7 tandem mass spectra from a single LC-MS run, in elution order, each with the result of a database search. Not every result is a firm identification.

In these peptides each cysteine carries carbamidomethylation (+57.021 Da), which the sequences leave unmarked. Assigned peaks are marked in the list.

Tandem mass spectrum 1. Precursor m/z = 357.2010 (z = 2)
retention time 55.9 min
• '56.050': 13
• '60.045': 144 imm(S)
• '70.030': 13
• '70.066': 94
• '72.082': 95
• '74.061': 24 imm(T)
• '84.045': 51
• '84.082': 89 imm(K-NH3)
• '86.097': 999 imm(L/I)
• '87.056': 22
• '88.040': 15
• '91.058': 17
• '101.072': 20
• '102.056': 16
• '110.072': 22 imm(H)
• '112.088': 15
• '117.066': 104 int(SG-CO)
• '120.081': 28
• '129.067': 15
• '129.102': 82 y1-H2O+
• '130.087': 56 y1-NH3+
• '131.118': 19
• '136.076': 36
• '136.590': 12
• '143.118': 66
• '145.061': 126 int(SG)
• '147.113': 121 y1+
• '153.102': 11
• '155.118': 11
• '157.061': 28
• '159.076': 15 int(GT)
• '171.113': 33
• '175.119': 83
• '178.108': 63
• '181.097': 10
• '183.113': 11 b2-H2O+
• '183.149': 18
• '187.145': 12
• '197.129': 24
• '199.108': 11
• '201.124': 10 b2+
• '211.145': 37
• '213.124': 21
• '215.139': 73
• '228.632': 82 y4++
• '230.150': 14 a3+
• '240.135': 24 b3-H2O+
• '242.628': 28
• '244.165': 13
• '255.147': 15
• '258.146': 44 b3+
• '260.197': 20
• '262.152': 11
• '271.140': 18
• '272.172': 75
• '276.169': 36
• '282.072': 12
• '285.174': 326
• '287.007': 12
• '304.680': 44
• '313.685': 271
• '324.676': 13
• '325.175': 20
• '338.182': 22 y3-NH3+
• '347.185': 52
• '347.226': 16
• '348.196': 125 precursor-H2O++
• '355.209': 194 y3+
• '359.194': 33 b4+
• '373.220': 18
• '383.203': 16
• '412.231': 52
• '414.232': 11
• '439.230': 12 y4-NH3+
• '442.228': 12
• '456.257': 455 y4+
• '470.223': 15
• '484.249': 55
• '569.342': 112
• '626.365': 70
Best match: ISGTHAK
Estimated probability: 50%

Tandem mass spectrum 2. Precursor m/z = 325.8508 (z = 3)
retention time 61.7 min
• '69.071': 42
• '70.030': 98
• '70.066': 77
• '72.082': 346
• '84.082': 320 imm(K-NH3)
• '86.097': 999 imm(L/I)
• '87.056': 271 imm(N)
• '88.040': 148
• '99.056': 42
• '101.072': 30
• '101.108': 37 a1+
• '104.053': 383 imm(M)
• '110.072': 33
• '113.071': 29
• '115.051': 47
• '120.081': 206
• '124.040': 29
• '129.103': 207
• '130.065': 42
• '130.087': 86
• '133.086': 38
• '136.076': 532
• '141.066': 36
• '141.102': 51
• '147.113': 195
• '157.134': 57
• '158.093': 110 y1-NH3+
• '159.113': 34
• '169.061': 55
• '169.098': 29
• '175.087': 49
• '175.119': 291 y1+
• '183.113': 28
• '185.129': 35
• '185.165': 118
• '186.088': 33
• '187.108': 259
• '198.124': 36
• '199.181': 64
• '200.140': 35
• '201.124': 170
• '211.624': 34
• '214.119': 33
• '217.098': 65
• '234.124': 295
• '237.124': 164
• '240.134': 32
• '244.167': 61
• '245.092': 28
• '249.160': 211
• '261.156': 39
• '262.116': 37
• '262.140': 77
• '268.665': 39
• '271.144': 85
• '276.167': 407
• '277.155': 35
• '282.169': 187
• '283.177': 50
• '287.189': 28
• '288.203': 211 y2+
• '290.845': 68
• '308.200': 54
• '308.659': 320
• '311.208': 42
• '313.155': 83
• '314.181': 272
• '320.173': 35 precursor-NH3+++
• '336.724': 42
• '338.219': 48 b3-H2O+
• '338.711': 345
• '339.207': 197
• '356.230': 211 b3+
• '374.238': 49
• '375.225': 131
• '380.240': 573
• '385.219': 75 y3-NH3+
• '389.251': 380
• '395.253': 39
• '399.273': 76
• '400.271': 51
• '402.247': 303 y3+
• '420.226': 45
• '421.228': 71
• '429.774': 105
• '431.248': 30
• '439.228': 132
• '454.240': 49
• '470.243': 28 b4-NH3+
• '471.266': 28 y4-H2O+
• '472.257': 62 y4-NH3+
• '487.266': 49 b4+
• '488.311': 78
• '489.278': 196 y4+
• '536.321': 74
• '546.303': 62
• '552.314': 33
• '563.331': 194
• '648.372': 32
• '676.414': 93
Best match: KLNMSNIR
Estimated probability: 98%
PTMs: none
Theoretical neutral mass: 974.5331 Da
Protein: RNA polymerase-associated protein RTF1 (RTF1, P53064)
Position in protein: 460-467
Order not fixed by the main ion series: K1-N3

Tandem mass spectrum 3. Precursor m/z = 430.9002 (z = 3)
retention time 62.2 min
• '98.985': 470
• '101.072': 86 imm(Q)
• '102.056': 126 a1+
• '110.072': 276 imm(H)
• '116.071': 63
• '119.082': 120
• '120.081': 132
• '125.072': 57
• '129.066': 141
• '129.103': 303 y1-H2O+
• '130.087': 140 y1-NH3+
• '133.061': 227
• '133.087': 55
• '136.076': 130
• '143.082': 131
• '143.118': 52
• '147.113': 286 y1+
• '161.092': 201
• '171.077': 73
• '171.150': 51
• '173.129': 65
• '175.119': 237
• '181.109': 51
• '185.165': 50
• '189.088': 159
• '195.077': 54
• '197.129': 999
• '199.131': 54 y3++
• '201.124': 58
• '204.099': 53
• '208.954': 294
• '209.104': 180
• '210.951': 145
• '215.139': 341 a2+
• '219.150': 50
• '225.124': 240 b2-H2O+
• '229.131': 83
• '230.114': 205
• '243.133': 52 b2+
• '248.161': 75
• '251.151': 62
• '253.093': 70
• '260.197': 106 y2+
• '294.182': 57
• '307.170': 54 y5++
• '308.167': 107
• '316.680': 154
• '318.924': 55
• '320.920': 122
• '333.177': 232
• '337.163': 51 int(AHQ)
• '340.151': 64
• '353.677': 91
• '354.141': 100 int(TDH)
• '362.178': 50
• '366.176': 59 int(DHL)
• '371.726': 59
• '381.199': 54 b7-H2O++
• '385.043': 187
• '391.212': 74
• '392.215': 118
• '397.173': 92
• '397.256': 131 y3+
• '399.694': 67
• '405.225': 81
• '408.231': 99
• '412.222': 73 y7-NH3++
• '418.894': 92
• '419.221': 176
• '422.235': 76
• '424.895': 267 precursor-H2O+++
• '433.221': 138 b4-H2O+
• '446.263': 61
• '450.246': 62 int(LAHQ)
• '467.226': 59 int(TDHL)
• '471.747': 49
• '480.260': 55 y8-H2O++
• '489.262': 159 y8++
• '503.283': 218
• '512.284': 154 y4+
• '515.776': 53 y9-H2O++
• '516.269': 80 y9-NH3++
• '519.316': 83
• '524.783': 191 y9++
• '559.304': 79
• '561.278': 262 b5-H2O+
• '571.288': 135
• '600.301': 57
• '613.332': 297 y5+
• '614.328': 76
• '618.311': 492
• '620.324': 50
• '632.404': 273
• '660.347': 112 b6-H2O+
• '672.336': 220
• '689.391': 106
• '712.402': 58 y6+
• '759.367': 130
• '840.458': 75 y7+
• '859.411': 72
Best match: ELAHQVTDHLK
Estimated probability: 99%
PTMs: none
Theoretical neutral mass: 1289.6728 Da
Protein: ATP-dependent RNA helicase MAK5 (MAK5, P38112)
Position in protein: 254-264
Order not fixed by the main ion series: E1-L2

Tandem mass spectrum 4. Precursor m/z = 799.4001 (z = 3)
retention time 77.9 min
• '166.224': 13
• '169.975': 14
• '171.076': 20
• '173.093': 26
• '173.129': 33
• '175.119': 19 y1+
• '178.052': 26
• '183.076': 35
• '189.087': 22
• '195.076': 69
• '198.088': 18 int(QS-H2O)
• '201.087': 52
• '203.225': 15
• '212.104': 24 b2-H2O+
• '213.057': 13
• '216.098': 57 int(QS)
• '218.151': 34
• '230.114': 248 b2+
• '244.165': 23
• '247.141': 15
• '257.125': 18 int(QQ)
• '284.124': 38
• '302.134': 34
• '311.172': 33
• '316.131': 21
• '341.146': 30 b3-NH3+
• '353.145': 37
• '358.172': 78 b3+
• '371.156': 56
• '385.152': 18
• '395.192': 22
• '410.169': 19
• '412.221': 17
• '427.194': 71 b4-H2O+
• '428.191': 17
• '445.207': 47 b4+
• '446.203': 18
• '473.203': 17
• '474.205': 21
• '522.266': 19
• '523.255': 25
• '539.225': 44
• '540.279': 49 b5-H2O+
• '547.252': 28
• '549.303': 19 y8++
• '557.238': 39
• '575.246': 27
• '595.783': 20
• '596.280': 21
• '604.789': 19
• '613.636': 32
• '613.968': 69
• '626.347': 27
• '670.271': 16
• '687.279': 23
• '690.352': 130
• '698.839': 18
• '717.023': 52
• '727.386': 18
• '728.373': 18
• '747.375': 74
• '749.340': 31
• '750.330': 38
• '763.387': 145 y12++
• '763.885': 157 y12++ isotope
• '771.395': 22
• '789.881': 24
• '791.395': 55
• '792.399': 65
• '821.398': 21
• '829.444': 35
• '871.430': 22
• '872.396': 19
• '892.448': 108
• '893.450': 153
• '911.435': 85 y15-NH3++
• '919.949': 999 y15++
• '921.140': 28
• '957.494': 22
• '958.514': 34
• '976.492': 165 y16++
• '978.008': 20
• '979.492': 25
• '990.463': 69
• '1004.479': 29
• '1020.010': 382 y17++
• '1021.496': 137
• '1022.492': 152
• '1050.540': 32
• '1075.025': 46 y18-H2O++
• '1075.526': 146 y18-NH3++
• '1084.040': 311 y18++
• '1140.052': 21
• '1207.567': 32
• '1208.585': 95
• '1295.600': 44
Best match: TQQSLPTDAQNDRLQQPWNR
Estimated probability: 90%
PTMs: none
Theoretical neutral mass: 2395.1629 Da
Protein: Anaphase-promoting complex subunit CDC16 (CDC16, P09798)
Position in protein: 70-89
Order not fixed by the main ion series: T1-Q2, P6-D8, A9-D12, R13-N19

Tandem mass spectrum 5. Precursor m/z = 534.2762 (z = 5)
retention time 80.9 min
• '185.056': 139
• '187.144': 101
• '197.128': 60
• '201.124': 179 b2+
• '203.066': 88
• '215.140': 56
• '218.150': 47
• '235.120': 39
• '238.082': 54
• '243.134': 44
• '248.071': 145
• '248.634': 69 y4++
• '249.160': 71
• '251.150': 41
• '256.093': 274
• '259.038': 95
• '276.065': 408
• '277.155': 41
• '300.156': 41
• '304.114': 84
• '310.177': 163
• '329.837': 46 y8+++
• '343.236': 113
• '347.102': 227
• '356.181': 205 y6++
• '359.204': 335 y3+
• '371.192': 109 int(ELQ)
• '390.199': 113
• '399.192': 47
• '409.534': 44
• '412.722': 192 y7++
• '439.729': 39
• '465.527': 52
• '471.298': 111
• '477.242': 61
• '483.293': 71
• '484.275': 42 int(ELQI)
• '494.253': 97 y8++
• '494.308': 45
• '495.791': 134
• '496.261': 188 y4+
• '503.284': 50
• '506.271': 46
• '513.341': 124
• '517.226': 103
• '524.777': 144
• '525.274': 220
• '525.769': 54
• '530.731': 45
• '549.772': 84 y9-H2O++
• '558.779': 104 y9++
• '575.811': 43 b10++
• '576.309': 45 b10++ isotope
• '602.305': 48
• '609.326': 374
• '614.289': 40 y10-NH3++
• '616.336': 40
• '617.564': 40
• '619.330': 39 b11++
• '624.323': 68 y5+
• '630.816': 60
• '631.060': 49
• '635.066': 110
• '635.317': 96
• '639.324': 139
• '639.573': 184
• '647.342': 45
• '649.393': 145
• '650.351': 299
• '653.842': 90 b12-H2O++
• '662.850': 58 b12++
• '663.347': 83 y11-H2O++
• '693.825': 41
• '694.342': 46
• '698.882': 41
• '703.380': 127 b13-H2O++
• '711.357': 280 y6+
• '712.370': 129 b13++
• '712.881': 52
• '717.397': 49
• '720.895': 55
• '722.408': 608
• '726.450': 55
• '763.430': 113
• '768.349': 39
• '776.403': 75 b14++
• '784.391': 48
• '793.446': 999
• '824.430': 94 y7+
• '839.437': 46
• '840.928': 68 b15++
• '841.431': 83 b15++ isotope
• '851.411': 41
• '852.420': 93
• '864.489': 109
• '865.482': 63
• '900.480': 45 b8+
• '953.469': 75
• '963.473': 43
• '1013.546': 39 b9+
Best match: ISNKSELQIHSSVQEYISQHPSR
Estimated probability: 99%
PTMs: none
Theoretical neutral mass: 2666.3412 Da
Protein: Eukaryotic translation initiation factor 2A (YGR054W, P53235)
Position in protein: 469-491
Order not fixed by the main ion series: I1-S2, N3-Q8, P21-R23
Probably mixed in: SDTLFLGGEK [z=2] - b2+ 203.066, b3+ 304.114, y4+ 390.199, y5+ 503.284, y6+ 650.351, y7+ 763.430

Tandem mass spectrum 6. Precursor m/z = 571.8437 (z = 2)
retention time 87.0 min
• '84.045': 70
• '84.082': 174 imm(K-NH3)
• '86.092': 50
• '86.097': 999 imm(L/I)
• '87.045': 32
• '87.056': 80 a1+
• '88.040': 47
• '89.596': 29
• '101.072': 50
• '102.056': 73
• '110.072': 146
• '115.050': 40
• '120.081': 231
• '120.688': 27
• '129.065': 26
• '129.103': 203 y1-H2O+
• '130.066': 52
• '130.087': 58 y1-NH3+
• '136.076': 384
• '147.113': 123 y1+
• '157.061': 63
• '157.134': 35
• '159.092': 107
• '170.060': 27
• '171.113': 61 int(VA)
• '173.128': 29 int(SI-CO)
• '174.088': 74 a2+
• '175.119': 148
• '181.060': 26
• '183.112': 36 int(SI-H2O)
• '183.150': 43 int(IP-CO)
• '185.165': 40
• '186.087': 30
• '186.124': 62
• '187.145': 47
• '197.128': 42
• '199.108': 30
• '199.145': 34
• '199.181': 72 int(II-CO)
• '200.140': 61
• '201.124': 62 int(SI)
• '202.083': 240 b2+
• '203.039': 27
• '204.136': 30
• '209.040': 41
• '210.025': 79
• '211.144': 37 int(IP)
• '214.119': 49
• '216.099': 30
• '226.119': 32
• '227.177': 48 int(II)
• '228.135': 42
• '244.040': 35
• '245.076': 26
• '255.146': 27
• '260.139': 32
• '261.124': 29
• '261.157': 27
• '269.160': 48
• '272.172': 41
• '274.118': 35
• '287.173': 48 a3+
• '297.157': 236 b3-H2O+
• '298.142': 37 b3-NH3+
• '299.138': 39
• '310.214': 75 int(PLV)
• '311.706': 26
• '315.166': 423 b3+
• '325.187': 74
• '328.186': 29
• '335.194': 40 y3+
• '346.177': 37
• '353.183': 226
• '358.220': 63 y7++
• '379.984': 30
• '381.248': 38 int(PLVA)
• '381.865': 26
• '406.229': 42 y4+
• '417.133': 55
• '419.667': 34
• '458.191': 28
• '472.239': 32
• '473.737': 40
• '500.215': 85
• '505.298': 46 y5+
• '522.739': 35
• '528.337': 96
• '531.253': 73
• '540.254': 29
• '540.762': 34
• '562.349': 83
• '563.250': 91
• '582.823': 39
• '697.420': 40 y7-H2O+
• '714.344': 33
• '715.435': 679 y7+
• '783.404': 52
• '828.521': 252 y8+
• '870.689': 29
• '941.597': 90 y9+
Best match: NSIIPLVATSK
Estimated probability: 99%
PTMs: none
Theoretical neutral mass: 1141.6707 Da
Protein: Origin recognition complex subunit 4 (ORC4, P54791)
Position in protein: 339-349
Order not fixed by the main ion series: N1-S2, P5-L6, T9-S10

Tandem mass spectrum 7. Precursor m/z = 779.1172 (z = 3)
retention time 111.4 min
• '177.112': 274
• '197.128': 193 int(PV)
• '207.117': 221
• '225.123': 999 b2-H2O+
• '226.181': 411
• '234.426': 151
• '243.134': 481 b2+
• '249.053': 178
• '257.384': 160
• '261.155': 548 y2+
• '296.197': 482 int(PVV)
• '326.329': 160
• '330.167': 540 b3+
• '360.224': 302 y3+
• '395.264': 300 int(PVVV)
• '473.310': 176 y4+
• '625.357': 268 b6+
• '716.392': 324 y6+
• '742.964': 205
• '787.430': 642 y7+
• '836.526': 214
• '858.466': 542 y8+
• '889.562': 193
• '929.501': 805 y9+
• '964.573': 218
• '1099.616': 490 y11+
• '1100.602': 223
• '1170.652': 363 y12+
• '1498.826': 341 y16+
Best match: (ac)-SLSPVVVIGTGLAGLAAANELVNK
Estimated probability: 99%
PTMs: acetylation on the N-terminus
Theoretical neutral mass: 2334.3159 Da
Protein: Fumarate reductase 1 (FRD1, P32614)
Position in protein: 2-25
Order not fixed by the main ion series: S1-L2, P4-V6, V7-I8, G9-L12, G14-L15, N19-E20, N23-K24

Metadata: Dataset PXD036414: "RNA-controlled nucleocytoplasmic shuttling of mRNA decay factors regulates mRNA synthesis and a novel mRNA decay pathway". This sample is of Saccharomyces cerevisiae origin. The sample: treatment: anti-FLAG pull-down (bait Xrn1-FLAG); extract: SDS-PAGE in-gel tryptic digest. Peptides were generated by digestion with trypsin. Setup: Q Exactive, HCD.